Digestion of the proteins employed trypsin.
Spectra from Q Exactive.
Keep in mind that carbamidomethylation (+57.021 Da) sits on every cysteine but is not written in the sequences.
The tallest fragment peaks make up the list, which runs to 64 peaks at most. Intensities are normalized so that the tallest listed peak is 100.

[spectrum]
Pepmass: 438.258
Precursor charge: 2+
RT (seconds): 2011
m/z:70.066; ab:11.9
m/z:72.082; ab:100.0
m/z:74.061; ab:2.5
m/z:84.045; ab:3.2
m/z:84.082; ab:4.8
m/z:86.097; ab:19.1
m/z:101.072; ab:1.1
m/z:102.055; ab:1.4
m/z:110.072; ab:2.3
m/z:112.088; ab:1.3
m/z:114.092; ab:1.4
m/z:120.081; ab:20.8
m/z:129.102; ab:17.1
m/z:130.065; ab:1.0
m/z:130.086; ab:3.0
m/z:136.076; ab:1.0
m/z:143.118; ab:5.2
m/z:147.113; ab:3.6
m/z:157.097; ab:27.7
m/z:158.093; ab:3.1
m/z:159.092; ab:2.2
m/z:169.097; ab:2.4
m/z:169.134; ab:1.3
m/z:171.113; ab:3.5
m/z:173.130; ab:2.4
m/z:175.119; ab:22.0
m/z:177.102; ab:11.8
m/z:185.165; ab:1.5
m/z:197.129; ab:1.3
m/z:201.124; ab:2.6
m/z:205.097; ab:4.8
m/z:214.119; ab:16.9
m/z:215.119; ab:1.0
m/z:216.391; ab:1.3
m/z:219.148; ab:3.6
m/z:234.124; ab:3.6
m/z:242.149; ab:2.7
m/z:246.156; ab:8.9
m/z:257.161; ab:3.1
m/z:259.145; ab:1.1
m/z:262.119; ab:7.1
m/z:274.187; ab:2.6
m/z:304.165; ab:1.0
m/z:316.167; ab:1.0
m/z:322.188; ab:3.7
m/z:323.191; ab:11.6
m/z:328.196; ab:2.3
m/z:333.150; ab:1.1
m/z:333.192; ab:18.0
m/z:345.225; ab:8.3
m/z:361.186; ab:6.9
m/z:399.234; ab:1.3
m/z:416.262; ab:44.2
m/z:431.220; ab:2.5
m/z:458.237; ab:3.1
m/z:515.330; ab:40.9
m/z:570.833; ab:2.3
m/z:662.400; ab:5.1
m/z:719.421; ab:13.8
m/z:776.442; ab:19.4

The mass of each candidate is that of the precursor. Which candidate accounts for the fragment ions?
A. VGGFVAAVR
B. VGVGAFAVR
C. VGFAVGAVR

Chosen: A (VGGFVAAVR).

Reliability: 99%
Peak annotations:
| m/z | ion |
|---|---|
| 72.082 | imm(V) |
| 112.088 | imm(R-NH3) |
| 120.081 | imm(F) |
| 129.102 | a2 |
| 143.118 | internal VA-CO |
| 157.097 | b2 |
| 158.093 | y1-NH3 |
| 171.113 | internal VA |
| 175.119 | y1 |
| 177.102 | internal GF-CO |
| 205.097 | internal GF |
| 214.119 | b3 |
| 242.149 | internal VAA |
| 257.161 | y2-NH3 |
| 262.119 | internal GGF |
| 274.187 | y2 |
| 304.165 | internal GFV |
| 323.191 | y6-NH3^2+ |
| 328.196 | y3-NH3 |
| 333.192 | a4 |
| 345.225 | y3 |
| 361.186 | b4 |
| 399.234 | y4-NH3 |
| 416.262 | y4 |
| 515.330 | y5 |
| 662.400 | y6 |
| 719.421 | y7 |
| 776.442 | y8 |